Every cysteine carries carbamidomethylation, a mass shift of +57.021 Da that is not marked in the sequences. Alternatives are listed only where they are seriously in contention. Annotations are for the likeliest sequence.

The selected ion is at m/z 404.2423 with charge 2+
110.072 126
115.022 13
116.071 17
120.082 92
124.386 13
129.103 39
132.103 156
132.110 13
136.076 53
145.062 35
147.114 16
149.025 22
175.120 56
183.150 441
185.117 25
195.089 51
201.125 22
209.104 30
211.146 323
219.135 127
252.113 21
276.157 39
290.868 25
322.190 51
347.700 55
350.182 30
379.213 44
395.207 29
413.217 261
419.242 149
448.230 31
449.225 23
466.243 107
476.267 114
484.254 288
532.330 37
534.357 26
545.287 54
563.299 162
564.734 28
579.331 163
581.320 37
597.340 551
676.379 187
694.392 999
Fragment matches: 132.103 y1 +L, 219.135 y2 +S, 276.157 y3 +G, 413.217 y4 +H, 484.254 y5 +A, 597.340 y6 +L, 694.392 y7 +P, 347.700 y7^2, 211.146 b2 +LP, 532.330 b5 +LAH, 676.379 b7 +GS, 201.125 y2-H2O, 395.207 y4-H2O, 466.243 y5-H2O, 579.331 y6-H2O, 183.150 a2, 145.062 int(GS), 195.089 int(HG), 209.104 int(AH), 322.190 int(LAH), 379.213 int(LAHG), 419.242 int(PLAH), 476.267 int(PLAHG), 563.299 int(PLAHGS), 110.072 immonium H
Suggested sequence: LPLAHGSL
Est. probability: 99%
Lower-ranked matches: none found
Modifications: none | Formula: C37H62N10O10 | Monoisotopic mass: 806.4650 Da | Share of listed intensity explained: 88% | Bond coverage: 7 of 7 | Source protein: DNA oxidative demethylase ALKBH2 (ALKBH2, Q6NS38) | Residues: 216-223 | Protein's organism: Homo sapiens | Residues the ladder does not order: none

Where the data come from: The sample was prepared from Homo sapiens. The fragmentation method was HCD.